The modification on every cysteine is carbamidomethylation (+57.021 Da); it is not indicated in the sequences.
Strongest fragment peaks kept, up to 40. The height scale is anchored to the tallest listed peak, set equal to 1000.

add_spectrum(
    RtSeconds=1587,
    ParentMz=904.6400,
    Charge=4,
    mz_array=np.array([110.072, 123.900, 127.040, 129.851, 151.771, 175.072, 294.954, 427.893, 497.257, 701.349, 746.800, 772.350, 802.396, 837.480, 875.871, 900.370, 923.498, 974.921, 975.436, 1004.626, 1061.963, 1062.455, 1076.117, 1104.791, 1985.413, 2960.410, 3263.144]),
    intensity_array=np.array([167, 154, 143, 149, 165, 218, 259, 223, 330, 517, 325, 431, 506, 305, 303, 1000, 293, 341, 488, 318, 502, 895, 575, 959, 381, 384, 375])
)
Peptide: SSQSNYGQHGSGSSQSSGYGQHGSSSGQTTGFGQHR as its M+1 isotope, 0.60
Precursor neutral mass: 3614.531 Da (M+1 peak)
Peak identities: imm. H at 110.07 | b2 at 175.07 | y4 at 497.26 | y6 at 701.35 | b15++ at 746.80 | y15++ at 772.35 | y7 at 802.40 | y19++ at 974.92 | y21++ at 1061.96 | y33+++ at 1104.79

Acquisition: Sample organism: Homo sapiens. The protease here was trypsin. Fragmentation was done with HCD.